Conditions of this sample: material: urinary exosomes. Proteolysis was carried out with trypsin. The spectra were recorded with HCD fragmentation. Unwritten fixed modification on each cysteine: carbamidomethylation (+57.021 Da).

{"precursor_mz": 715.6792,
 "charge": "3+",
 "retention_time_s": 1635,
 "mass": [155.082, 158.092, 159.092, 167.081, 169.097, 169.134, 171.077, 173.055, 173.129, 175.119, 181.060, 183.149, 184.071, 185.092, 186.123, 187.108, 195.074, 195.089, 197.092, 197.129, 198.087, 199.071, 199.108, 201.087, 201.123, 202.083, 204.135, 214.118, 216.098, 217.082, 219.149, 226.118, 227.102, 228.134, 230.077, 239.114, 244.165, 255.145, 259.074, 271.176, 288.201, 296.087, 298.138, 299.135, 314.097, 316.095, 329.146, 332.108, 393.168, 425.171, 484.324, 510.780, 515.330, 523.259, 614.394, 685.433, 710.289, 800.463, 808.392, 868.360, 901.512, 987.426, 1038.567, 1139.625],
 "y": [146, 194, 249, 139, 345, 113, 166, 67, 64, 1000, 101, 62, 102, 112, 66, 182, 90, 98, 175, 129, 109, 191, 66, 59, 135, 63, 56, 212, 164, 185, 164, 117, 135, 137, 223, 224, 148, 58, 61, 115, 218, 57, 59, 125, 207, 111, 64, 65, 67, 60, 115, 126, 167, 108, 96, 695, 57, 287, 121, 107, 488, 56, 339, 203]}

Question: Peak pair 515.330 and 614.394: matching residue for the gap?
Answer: The observed gap, 99.064, agrees with the residue mass of valine (V), 99.068.

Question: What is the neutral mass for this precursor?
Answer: Take the m/z, subtract 1.00728, multiply what remains by 3, and you get 2144.016 Da.

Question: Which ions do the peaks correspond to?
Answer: y1-NH3 158.09; internal VT-CO 173.13; y1 175.12; a2 186.12; b2-NH3 197.09; internal TN-H2O 198.09; internal DT-H2O 199.07; internal VT 201.12; internal ND-CO 202.08; b2 214.12; internal TN 216.10; internal DT 217.08; internal NL 228.13; internal ND 230.08; internal TH 239.11; y2-NH3 271.18; y2 288.20; internal DTD-H2O 314.10; b3 329.15; internal DTD 332.11; y9-H2O^2 510.78; y4 515.33; y5 614.39; y6 685.43; y7 800.46; y8 901.51; y9 1038.57; y10 1139.63

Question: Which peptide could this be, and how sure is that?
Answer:
#1 VNDTDVTNM(+15.99)THTDAVNLLR | 0.99

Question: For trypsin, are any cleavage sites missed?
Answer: None.

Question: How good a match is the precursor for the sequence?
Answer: Calculation gives m/z 715.6795, hence an error of -0.5 ppm.

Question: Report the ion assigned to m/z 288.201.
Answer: The identity of the m/z 288.201 peak is y2: the last 2 residues (LR), charge 1+.